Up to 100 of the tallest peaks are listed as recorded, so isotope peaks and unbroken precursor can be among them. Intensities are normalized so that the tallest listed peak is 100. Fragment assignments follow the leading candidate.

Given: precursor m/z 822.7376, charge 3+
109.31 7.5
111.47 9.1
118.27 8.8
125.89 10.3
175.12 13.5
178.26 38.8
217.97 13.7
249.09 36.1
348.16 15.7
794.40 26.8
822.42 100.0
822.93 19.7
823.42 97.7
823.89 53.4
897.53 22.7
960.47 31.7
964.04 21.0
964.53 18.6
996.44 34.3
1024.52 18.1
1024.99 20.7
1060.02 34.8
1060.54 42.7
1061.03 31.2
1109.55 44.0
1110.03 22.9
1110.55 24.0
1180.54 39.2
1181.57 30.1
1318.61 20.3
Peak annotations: 175.12 y1, 996.44 y8, 1180.54 y10, 1024.52 y17 2+, 1060.02 y18 2+, 1109.55 y19 2+, 249.09 b2, 348.16 b3
Putative peptide: M(ox)TVAELFLDIHAIYEEQQGSR
P(correct): 0.90
Lower-ranked matches: none
Formula: C108H168N28O36S
Theoretical neutral mass: 2465.1897 Da
Precursor mass error: +0.5 ppm
Explained intensity: 26%
Cleavages seen: 6 of 20
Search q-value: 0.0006

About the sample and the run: Sample conditions: organism: Saccharomyces cerevisiae. Enzyme used for proteolysis: trypsin. MS/MS fragmentation: HCD.